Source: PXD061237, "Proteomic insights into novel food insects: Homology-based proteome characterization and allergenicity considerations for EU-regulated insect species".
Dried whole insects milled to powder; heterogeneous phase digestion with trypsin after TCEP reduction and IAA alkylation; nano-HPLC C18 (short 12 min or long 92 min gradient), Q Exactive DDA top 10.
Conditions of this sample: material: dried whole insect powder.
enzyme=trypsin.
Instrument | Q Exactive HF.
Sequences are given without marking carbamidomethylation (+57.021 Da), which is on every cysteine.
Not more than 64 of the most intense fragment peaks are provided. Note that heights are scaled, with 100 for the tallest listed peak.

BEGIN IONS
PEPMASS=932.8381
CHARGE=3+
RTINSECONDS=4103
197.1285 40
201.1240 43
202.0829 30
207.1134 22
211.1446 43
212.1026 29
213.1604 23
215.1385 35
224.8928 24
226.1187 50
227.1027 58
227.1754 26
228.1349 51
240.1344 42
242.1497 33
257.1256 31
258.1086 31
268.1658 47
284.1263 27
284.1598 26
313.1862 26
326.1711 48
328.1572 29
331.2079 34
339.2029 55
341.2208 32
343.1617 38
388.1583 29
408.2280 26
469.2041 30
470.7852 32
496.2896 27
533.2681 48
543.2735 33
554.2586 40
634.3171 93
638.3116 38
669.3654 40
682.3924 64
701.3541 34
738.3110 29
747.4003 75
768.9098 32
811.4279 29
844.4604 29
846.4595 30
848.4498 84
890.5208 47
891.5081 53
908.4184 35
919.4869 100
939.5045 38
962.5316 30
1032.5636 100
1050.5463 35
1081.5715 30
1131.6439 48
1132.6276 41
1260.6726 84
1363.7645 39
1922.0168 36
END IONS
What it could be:
1. SNPENNVGLLTLANVEVLATLTSDVGR (confidence 0.90)
Modifications: none
Bond coverage: 10 of 26
Protein: 26S proteasome non-ATPase regulatory subunit 4 (GEV33_011546, A0A8J6HAT8)
Order not fixed by the main ion series: S1-N2, P3-V15, S23-D24, V25-R27
Fragment annotation: 331.2079: y3 +VGR; 533.2681: y5 +SD; 634.3171: y6 +T; 747.4003: y7 +L; 848.4498: y8 +T; 919.4869: y9 +A; 1032.5636: y10 +L; 1131.6439: y11 +V; 1260.6726: y12 +E; 202.0829: b2 +SN; 738.3110: b7-NH3; 908.4184: b9-NH3; 343.1617: internal NVE; 554.2586: internal PENNV